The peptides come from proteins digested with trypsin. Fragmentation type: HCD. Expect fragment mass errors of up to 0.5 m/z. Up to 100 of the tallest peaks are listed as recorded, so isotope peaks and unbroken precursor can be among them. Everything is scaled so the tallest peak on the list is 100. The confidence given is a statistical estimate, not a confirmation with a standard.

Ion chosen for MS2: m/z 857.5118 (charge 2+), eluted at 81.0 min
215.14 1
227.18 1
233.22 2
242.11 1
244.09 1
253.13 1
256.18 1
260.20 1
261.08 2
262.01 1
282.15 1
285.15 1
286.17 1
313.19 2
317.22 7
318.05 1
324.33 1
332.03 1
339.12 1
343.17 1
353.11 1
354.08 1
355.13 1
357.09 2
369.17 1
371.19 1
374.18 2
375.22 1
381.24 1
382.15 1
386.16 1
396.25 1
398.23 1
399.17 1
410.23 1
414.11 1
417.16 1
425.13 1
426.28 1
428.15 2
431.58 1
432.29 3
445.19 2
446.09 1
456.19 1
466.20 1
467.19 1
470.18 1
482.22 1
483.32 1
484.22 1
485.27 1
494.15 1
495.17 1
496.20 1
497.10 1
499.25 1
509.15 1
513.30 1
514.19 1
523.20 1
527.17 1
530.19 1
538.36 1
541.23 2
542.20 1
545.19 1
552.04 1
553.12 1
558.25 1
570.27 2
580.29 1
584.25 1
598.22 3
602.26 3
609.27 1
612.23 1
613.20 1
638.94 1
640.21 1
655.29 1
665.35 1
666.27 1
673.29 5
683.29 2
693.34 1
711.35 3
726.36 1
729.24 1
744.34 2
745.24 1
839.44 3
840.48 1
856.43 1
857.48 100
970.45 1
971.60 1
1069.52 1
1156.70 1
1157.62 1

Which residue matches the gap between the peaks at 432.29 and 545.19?
The residue matching the gap of 112.90 is leucine or isoleucine (L/I), residue mass 113.08.

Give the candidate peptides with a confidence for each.
1. PYLALSVLLAAGLDGIK - 90%
2. YPLALSVLLAAGLDGIK - 5%
These differ by one swap of neighbours.

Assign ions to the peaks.
317.22 [y3], 673.29 [y7], 602.26 [y6], 432.29 [y4], 839.44 [b8-H2O], 374.18 [b3], 233.22 [a2], 261.08 [b2], 445.19 [b4], 357.09 [b3-NH3], 428.15 [b4-NH3], 1156.70 [y12], 545.19 [y5], 414.11 [y4-H2O], 558.25 [b5], 1069.52 [y11], 417.16 [a4], 530.19 [a5], 242.11 [y2-H2O], 840.48 [b8-H2O M+1], 655.29 [y7-H2O], 584.25 [y6-H2O], 446.09 [b4 M+1], 260.20 [y2], 1157.62 [y12 M+1], 375.22 [b3 M+1]

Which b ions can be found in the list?
b2, b3, b4 and b5.

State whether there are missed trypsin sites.
It has none.

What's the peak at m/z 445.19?
m/z 445.19 is due to b4, that is, the first 4 residues (PYLA), charge 1+.

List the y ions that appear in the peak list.
y2, y3, y4, y5, y6, y7, y11 and y12.